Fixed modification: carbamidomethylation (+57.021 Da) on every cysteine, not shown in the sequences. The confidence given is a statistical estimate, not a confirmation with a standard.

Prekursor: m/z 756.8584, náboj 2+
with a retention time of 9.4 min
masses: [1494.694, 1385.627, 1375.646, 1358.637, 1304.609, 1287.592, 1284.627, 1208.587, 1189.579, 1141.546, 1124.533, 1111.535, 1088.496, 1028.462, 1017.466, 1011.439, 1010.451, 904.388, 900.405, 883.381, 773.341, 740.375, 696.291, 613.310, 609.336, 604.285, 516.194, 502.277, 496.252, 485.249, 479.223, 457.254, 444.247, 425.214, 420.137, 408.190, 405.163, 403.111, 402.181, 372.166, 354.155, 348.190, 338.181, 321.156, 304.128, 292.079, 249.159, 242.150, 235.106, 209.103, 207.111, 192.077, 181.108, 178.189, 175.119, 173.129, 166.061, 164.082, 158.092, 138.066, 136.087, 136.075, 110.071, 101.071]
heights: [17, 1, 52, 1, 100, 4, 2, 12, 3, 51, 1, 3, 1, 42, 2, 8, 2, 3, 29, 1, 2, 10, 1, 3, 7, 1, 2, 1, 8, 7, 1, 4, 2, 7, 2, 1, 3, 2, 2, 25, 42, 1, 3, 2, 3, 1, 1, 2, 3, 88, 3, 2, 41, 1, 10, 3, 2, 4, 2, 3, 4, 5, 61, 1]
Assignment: HAYLQCMLASYR (confidence 0.99)
PTMs: only the fixed ones | Calculated monoisotopic mass: 1511.7013 Da | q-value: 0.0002 | Observed mass: 1511.702 Da | Residues the ladder does not order: none
Ions assigned:
101.071 Imm-Q
110.071 Imm-H
136.075 Imm-Y
158.092 y1-NH3
175.119 y1
181.108 a2
207.111 internal-AY-CO
209.103 b2
235.106 internal-AY
242.150 internal-LQ
292.079 internal-CM
321.156 y2-NH3
338.181 y2
348.190 internal-AYL
354.155 b3-H2O
372.166 b3
402.181 internal-LQC
405.163 internal-CML
408.190 y3-NH3
420.137 internal-QCM
425.214 y3
457.254 a4
479.223 y4-NH3
485.249 b4
496.252 y4
609.336 y5
613.310 b5
740.375 y6
773.341 b6
883.381 y7-NH3
900.405 y7
1010.451 y8-H2O
1011.439 y8-NH3
1017.466 b8
1028.462 y8
1088.496 b9
1141.546 y9
1287.592 y10-NH3
1304.609 y10
1375.646 y11

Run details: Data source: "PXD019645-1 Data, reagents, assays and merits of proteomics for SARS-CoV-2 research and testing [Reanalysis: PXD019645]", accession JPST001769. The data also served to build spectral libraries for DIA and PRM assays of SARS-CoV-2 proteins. The protease used was trypsin. Spectra from Orbitrap Fusion Lumos.